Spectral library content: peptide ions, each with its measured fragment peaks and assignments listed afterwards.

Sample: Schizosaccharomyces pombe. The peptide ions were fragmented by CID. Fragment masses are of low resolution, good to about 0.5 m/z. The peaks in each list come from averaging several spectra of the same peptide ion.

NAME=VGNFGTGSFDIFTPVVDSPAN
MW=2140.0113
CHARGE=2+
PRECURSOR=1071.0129
Ion m/z    Abund      Ion
================================
388.2      47         y_4
411.4      19
503.3      69         y_5
602.3      91         y_6
676.7      51
773.0      11
780.4      68         y_8-H2O
781.6      39         y_8-H2O 13C
798.4      589        y_8
849.6      50
865.4      42
867.5      75         b_9
881.4      56         y_9-H2O
882.5      36         y_9-H2O 13C
899.4      871        y_9
900.1      54
911.9      31
960.5      24
982.4      102        b_10
996.1      163
1005.0     278
1028.6     73         y_10-H2O
1029.2     45
1035.7     141
1042.3     69
1044.8     86
1046.4     637        y_10
1047.4     63         y_10 13C
1053.3     354
1054.9     64
1077.4     73         b_11-H2O
1078.3     85
1095.4     369        b_11
1096.5     48         b_11 13C
1159.6     111        y_11
1171.4     18
1224.6     224        b_12-H2O
1225.6     158        b_12-H2O 13C
1242.5     1000       b_12
1243.7     66         b_12 13C
1245.9     39
1274.7     175        y_12
1325.6     217        b_13-H2O
1326.6     94
1343.6     686        b_13
1344.6     52         b_13 13C
1421.7     54         y_13
1503.4     15
1521.7     65         b_15-H2O
1522.8     27
1539.7     211        b_15
1565.8     60         y_15
1620.4     56
1638.7     257        b_16
1639.7     47         b_16 13C
1723.9     62         y_17
1753.8     133        b_17
1822.9     69         b_18-H2O
1840.9     168        b_18
END
Est. probability: 99%

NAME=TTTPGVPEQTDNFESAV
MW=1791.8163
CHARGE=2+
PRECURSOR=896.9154
Ion m/z    Abund      Ion
================================
337.4      12
486.2      11
495.3      51
496.5      10
503.2      15
513.4      19
521.3      74
539.2      165        b_6-H2O
540.3      23         b_6-H2O 13C
557.4      281        b_6
558.4      21         b_6 13C
666.3      11
678.4      11
765.3      11
781.4      19
783.4      22         b_8
793.7      13
802.9      18
810.9      12
811.9      23
815.8      15
820.4      111
829.6      287
833.1      13
838.5      166
862.0      12
865.3      15
879.2      42
882.4      34         y_8
887.9      15
888.4      10
961.2      21
1010.4     21         y_9
1012.3     20
1101.2     11
1119.3     24
1127.4     20
1218.4     40         y_11-H2O
1219.4     13
1236.4     1000       y_11
1237.5     172        y_11 13C
1241.3     10
1388.5     12
1489.5     208        y_14
1490.5     55         y_14 13C
1517.6     52         b_14
1518.7     22         b_14 13C
1604.6     14         b_15
END
Est. probability: 99%

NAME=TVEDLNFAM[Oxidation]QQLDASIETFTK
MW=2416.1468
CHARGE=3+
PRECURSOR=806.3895
Ion m/z    Abund      Ion
================================
446.2      327
475.3      184
496.1      432        y_4
558.3      297        b_5
607.5      390
614.9      197
625.3      760        y_5
626.6      192
647.3      323        b_11^2
654.9      222
672.3      386        b_6
674.4      215
682.6      207
691.1      241        y_12^2
700.8      201
704.0      1000       b_12^2
725.6      207
734.1      199
738.4      498        y_6
740.2      189
748.3      240
752.4      279        b_13-H2O^2
754.9      361
758.5      338
762.3      357
764.8      609        y_13^2
771.8      360
774.2      413
775.6      354
779.7      562
783.2      197
784.6      479
788.2      533
794.5      754
797.1      312        b_14^2
819.2      183        b_7
825.6      619        y_7
831.5      372
864.5      230        y_15-H2O^2
873.5      536        y_15^2
874.1      309
888.1      417
890.3      265        b_8
893.1      246
896.6      348        y_8
921.4      361
930.7      820        y_16^2
961.3      296        b_17^2
976.6      222
993.6      480
1002.4     373
1011.4     897        y_9
1012.4     448        y_9 13C
1039.7     200
1040.7     184
1076.2     219
1077.0     381
1100.1     351
1100.6     270
1109.0     363        y_19^2
1124.4     250        y_10
1136.4     522        b_20^2
1165.4     379        b_10
1227.8     188
END
Est. probability: 99%